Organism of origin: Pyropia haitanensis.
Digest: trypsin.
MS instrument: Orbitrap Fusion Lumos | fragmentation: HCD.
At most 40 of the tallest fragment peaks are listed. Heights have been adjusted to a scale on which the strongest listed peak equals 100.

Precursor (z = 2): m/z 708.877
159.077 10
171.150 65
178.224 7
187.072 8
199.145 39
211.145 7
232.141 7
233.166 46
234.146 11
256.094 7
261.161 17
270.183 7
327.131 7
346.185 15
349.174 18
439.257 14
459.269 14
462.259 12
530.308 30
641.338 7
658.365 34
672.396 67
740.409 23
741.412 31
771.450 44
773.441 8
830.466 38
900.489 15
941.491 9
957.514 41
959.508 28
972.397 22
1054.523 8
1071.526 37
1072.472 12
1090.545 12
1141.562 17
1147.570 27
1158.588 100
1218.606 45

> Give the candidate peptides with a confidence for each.
VVAGMEGTPLIDSK (very strong, 99%)

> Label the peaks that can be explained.
a2 171.150
b2 199.145
y2 234.146
b3 270.183
y3 349.174
int(PLID) 439.257
y4 462.259
y6 672.396
y7 773.441
y8 830.466
y9-H2O 941.491
y9 959.508
y10 1090.545
y11 1147.570
y12 1218.606
Likely interfering peptide: FLSNGELQAINGR/2 at m/z 709.87, with y2 232.141, b2 261.161, y3 346.185, y4 459.269, y5 530.308, y6 658.365, y7 771.450, y8 900.489, y9 957.514, y11 1158.588